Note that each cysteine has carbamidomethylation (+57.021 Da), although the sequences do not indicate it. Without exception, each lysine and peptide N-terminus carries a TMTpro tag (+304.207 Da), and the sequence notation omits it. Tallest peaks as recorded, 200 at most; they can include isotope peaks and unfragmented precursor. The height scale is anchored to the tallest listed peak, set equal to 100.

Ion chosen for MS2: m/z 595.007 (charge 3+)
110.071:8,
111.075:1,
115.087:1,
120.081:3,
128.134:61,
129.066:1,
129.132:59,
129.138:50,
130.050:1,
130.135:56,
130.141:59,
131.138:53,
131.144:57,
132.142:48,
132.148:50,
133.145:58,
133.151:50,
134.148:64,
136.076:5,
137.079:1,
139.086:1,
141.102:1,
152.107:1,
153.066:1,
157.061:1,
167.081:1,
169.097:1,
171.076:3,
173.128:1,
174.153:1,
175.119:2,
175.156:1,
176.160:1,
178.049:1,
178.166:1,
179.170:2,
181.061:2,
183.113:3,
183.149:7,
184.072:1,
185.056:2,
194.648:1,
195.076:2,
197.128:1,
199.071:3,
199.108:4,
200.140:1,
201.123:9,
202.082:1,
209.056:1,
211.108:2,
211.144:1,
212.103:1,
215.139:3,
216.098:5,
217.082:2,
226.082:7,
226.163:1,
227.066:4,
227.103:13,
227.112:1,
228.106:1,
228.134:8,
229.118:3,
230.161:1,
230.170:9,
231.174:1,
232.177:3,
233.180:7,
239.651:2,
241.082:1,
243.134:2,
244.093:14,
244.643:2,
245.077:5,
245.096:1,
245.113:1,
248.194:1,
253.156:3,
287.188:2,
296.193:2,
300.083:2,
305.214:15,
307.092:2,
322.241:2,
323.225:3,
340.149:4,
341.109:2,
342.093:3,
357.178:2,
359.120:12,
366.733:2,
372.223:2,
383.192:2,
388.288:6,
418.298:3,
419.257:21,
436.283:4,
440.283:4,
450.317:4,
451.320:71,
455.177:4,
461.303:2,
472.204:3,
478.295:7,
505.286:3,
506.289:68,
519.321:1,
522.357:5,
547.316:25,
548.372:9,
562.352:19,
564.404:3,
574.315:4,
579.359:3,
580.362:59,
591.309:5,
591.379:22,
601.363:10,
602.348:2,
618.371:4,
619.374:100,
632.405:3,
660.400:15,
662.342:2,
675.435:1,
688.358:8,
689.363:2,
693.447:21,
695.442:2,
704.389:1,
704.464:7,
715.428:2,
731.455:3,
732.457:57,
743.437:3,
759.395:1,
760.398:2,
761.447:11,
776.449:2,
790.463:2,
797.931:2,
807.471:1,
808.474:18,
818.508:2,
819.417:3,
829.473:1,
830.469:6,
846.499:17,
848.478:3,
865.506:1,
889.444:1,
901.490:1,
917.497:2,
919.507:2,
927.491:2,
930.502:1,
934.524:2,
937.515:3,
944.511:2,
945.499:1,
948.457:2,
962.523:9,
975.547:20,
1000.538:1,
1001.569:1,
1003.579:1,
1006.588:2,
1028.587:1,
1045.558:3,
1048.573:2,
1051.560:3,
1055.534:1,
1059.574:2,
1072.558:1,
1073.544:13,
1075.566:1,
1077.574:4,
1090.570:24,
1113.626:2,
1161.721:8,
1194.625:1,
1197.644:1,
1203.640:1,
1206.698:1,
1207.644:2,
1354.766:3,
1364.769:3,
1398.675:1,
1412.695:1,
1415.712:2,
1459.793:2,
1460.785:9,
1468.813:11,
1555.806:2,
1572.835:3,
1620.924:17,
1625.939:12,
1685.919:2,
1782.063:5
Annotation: 451.320 is y1 +K, 226.163 is y1(2+), 580.362 is y2 +E, 693.447 is y3 +L, 808.474 is y4 +D, 937.515 is y5 +E, 1051.560 is y6 +N, 1364.769 is y9 +SLL, 419.257 is b1 +N, 506.289 is b2 +S, 619.374 is b3 +L, 732.457 is b4 +L, 846.499 is b5 +N, 975.547 is b6 +E, 1090.570 is b7 +D, 562.352 is y2-H2O, 675.435 is y3-H2O, 790.463 is y4-H2O, 919.507 is y5-H2O, 574.315 is y7-NH3(2+), 601.363 is b3-H2O, 602.348 is b3-NH3, 715.428 is b4-NH3, 829.473 is b5-NH3, 1072.558 is b7-H2O, 1073.544 is b7-NH3, 478.295 is a2, 591.379 is a3, 704.464 is a4, 818.508 is a5, 173.128 is internal SL-CO, 183.113 is internal SL-H2O, 200.140 is internal LN-CO, 201.123 is internal SL, 215.139 is internal LE-CO, 216.098 is internal NE-CO, 217.082 is internal ED-CO, 226.082 is internal NE-H2O, 227.066 is internal ED-H2O, 228.134 is internal LN, 229.118 is internal DL, 243.134 is internal LE, 244.093 is internal NE, 245.077 is internal ED, 341.109 is internal NED-H2O, 357.178 is internal LNE, 359.120 is internal NED, 472.204 is internal LNED, 305.214 is intact tag, 128.134 is reporter ion, 129.132 is reporter ion, 129.138 is reporter ion, 130.135 is reporter ion, 130.141 is reporter ion, 131.138 is reporter ion, 131.144 is reporter ion, 132.142 is reporter ion, 132.148 is reporter ion, 133.145 is reporter ion, 133.151 is reporter ion, 134.148 is reporter ion, 245.096 is internal NE M+1
Match: NSLLNEDLEK 0.99
Molecular formula: C65[13C]14H133N15[15N]4O26
Theoretical neutral mass: 1782.0020 Da
Organism: Rattus norvegicus
Neutral mass: 1781.999 Da
Residues whose order the peaks leave open: none

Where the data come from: The sample derives from Rattus norvegicus. Experimental condition: material: hippocampus; time: aged (70 weeks old at start); tmt mix: ethanol gavage and water gavage rats; fraction: 23. Enzyme used for proteolysis: trypsin. Instrument = Q Exactive HF.